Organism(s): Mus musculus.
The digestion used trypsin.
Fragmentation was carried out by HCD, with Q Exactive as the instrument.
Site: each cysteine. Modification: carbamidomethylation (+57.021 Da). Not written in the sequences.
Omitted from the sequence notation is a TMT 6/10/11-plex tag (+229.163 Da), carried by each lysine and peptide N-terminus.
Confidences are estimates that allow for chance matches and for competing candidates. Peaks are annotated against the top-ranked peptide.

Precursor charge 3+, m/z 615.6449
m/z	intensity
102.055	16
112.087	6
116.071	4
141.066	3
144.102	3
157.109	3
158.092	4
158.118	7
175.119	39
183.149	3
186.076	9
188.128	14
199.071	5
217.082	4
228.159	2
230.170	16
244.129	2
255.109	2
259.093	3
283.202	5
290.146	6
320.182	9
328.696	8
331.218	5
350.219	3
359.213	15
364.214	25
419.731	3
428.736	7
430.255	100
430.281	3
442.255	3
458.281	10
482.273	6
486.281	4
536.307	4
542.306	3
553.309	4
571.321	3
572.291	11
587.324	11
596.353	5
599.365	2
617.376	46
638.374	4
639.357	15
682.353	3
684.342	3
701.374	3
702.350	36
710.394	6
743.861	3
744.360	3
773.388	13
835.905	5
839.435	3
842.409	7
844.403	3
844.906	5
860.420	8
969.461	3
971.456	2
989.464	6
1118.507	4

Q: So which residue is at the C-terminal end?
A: R, that is, arginine.

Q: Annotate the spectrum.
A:
  102.06 E immonium
  112.09 R-NH3 immonium
  157.11 y1-H2O
  158.09 y1-NH3
  175.12 y1
  199.07 internal SE-H2O
  217.08 internal SE
  230.17 cleaved tag
  259.09 internal EE
  290.15 y2
  320.18 y5-NH3^2
  328.70 y5^2
  331.22 a1
  359.21 b1
  364.21 y6^2
  419.73 y7-H2O^2
  428.74 y7^2
  458.28 b2
  482.27 internal PLRD
  542.31 y4-NH3
  572.29 y10^2
  587.32 b3
  638.37 y5-H2O
  639.36 y5-NH3
  684.34 b4-H2O
  702.35 b4
  710.39 y6-NH3
  743.86 y13^2
  744.36 y13^2 iso1
  773.39 b5
  835.91 b13^2
  839.44 y7-NH3
  842.41 b6-H2O
  860.42 b6
  971.46 b7-H2O
  989.46 b7
  1118.51 b8

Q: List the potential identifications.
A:
1. EVEDASEEAPLRDR [99%]